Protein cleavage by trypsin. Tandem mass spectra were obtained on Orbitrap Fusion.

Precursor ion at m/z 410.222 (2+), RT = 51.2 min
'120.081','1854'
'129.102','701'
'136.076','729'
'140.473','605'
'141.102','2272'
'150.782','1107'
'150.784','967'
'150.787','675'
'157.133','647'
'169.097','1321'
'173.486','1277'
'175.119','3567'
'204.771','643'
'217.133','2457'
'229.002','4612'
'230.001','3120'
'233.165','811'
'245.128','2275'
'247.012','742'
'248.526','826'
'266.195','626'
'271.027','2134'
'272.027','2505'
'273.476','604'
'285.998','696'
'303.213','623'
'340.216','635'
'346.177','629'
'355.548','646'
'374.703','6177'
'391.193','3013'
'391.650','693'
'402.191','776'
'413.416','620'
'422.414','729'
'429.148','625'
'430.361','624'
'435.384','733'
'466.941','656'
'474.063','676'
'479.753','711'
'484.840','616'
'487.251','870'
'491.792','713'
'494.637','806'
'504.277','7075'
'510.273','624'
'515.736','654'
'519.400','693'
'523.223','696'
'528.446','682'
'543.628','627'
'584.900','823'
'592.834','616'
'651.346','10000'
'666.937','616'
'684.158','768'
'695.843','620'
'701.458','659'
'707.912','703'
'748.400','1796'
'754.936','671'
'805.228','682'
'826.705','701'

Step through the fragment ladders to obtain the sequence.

The precursor m/z of 410.222 at charge 2+ translates to a neutral mass of 818.429 Da.

y series, read from the C-terminus, starting from water plus a proton (19.018):
y1 175.119: +156.101 = R
y3 391.193: +216.074 = perhaps C + L/I, or D + T, or E + S (order unknown)
y4 504.277: +113.084 = L/I
y5 651.346: +147.069 = F
y6 748.400: +97.054 = P
Subtracting the last y ion from MH+: 71.04 = A

Sequence with mass gaps: APFL[216.074]R. Each L may be isoleucine.

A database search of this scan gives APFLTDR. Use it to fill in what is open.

TD weighs 216.075, for the gap of 216.074.
Its calculated mass is 818.429 Da, and the precursor gives 818.429.

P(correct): 99%
Explained peaks: 120.081 -> imm F, 141.102 -> a2+, 169.097 -> b2+, 175.119 -> y1+, 217.133 -> internal PF-CO, 245.128 -> internal PF, 374.703 -> y6++, 391.193 -> y3+, 487.251 -> y4-NH3+, 504.277 -> y4+, 651.346 -> y5+, 748.400 -> y6+